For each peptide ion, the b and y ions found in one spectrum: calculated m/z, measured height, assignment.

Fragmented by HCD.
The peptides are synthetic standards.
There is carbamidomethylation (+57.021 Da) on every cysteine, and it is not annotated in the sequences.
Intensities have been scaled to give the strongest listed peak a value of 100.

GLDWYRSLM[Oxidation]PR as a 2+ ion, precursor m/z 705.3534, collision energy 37
171.113 = 73 = b2;
175.119 = 76 = y1;
272.172 = 100 = y2;
286.140 = 73 = b3;
419.207 = 7 = y3;
472.219 = 24 = b4;
532.291 = 6 = y4;
562.787 = 98 = y8++;
619.323 = 29 = y5;
635.282 = 7 = b5;
791.383 = 29 = b6;
878.416 = 28 = b7;
991.500 = 52 = b8;
1138.535 = 22 = b9

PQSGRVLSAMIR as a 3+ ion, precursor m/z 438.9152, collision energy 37
175.119 = 93 = y1;
226.119 = 19 = b2;
288.203 = 5 = y2;
490.281 = 15 = y4;
501.797 = 5 = y9++;
545.313 = 79 = y10++;
577.313 = 45 = y5;
609.343 = 100 = y11++;
690.397 = 45 = y6;
789.465 = 32 = y7

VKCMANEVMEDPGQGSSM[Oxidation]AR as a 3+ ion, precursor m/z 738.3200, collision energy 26
175.119 = 6 = y1;
246.156 = 3 = y2;
417.186 = 5 = b7++;
453.709 = 100 = y9++;
480.223 = 4 = y4;
511.222 = 18 = y10++;
567.255 = 11 = y5;
590.279 = 5 = b5;
624.277 = 58 = y6;
641.264 = 4 = y12++;
654.275 = 13 = b11++;
704.322 = 4 = b6;
752.336 = 9 = y7;
809.357 = 20 = y8;
833.364 = 22 = b7;
906.410 = 58 = y9;
932.433 = 26 = b8;
1021.437 = 14 = y10;
1063.473 = 10 = b9;
1150.479 = 11 = y11;
1192.516 = 12 = b10;
1307.543 = 26 = b11

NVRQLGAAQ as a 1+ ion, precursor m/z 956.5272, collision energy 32
147.076 = 14 = y1;
214.119 = 30 = b2;
218.114 = 10 = y2;
370.220 = 100 = b3;
459.256 = 15 = y5;
498.278 = 30 = b4;
587.315 = 15 = y6;
611.362 = 22 = b5;
668.384 = 14 = b6;
739.421 = 24 = b7;
743.416 = 18 = y7;
810.458 = 77 = b8

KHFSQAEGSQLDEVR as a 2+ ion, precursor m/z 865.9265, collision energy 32
175.119 = 24 = y1;
266.161 = 41 = b2;
274.187 = 22 = y2;
403.230 = 28 = y3;
413.230 = 25 = b3;
518.257 = 9 = y4;
801.879 = 92 = y14++;
903.453 = 21 = y8;
1032.496 = 28 = y9;
1103.533 = 34 = y10;
1213.596 = 7 = b11;
1231.591 = 14 = y11;
1318.623 = 65 = y12;
1328.623 = 12 = b12;
1465.692 = 100 = y13

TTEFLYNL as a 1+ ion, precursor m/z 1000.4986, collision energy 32
132.102 = 3 = y1;
203.103 = 39 = b2;
246.145 = 25 = y2;
332.145 = 100 = b3;
409.208 = 14 = y3;
479.214 = 64 = b4;
592.298 = 15 = b5;
755.361 = 3 = b6

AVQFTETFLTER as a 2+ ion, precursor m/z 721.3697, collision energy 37
171.113 = 48 = b2;
175.119 = 57 = y1;
299.171 = 39 = b3;
304.162 = 13 = y2;
405.209 = 32 = y3;
446.240 = 4 = b4;
518.293 = 30 = y4;
547.287 = 2 = b5;
665.362 = 39 = y5;
766.409 = 71 = y6;
895.452 = 48 = y7;
996.500 = 100 = y8;
1143.568 = 90 = y9;
1271.627 = 18 = y10

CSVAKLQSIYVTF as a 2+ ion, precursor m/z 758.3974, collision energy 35
166.086 = 52 = y1;
248.070 = 26 = b2;
267.134 = 100 = y2;
330.181 = 2 = b6++;
347.138 = 41 = b3;
366.202 = 1 = y3;
394.210 = 4 = b7++;
418.175 = 26 = b4;
437.726 = 14 = b8++;
494.268 = 3 = b9++;
546.270 = 13 = b5;
659.354 = 23 = b6;
729.382 = 2 = y6;
787.413 = 16 = b7;
857.440 = 9 = y7;
874.445 = 30 = b8;
970.524 = 9 = y8;
987.529 = 22 = b9;
1150.593 = 5 = b10;
1268.725 = 1 = y11

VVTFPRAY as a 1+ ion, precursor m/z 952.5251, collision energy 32
199.144 = 60 = b2;
300.192 = 93 = b3;
506.272 = 100 = y4;
653.341 = 38 = y5;
700.414 = 98 = b6;
754.388 = 30 = y6;
771.451 = 38 = b7

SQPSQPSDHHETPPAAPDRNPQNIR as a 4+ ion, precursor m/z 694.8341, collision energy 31
175.119 = 2 = y1;
216.098 = 43 = b2;
313.151 = 9 = b3;
400.183 = 1 = b4;
449.254 = 6 = y7++;
450.241 = 1 = y12+++;
482.592 = 6 = y13+++;
528.241 = 1 = b5;
551.239 = 3 = b10++;
555.294 = 1 = y9++;
604.975 = 5 = y16+++;
615.760 = 1 = b11++;
626.331 = 1 = y11++;
627.357 = 1 = y5;
650.661 = 10 = y17+++;
666.284 = 1 = b12++;
674.858 = 4 = y12++;
679.312 = 1 = b19+++;
689.003 = 1 = y18+++;
718.014 = 1 = y19+++;
723.384 = 15 = y13++;
749.677 = 1 = b21+++;
750.365 = 42 = y20+++;
773.908 = 10 = y14++;
793.051 = 1 = y21+++;
822.062 = 12 = y22+++;
838.429 = 9 = y15++;
854.413 = 100 = y23+++;
906.959 = 6 = y16++;
975.488 = 5 = y17++;
1076.518 = 1 = y19++;
1125.044 = 7 = y20++;
1232.589 = 1 = y22++

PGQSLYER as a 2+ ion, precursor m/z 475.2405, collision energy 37
155.081 = 36 = b2;
175.119 = 59 = y1;
283.140 = 16 = b3;
304.162 = 9 = y2;
467.225 = 18 = y3;
580.309 = 13 = y4;
667.341 = 37 = y5;
795.400 = 18 = y6;
852.421 = 100 = y7